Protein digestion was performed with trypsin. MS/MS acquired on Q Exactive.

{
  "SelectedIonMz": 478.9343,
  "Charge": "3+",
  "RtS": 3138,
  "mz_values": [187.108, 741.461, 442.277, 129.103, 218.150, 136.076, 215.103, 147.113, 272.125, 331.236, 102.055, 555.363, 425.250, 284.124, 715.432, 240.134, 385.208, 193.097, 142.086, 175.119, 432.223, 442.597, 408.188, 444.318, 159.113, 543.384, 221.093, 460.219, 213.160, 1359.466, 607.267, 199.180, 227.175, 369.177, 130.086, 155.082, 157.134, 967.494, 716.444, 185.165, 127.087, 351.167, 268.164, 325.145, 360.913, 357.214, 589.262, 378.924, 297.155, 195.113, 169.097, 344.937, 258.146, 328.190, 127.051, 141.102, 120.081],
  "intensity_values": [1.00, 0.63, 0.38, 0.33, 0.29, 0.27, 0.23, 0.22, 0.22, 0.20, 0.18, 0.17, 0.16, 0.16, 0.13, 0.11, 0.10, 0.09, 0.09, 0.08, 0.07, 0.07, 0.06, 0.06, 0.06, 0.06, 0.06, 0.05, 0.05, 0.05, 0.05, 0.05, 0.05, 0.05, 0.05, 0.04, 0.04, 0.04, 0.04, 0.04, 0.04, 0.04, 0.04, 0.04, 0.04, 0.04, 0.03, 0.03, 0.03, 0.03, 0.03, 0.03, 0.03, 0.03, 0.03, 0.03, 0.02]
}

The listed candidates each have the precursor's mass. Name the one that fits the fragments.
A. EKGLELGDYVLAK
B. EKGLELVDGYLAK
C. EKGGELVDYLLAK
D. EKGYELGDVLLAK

The answer is EKGYELGDVLLAK, option D. For the b and y ions, the match counts are 4 for A, 4 for B, 5 for C and 8 for D.

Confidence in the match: near certain
Fragment annotation: 102.055 is a1, 129.103 is y1-18, 130.086 is y1-17, 136.076 is imm. Y, 147.113 is y1, 218.150 is y2, 240.134 is b2-18, 258.146 is b2, 272.125 is internal GDV, 297.155 is b3-18, 331.236 is y3, 385.208 is internal LGDV, 444.318 is y4, 460.219 is b4-18, 543.384 is y5, 589.262 is b5-18, 607.267 is b5, 715.432 is y7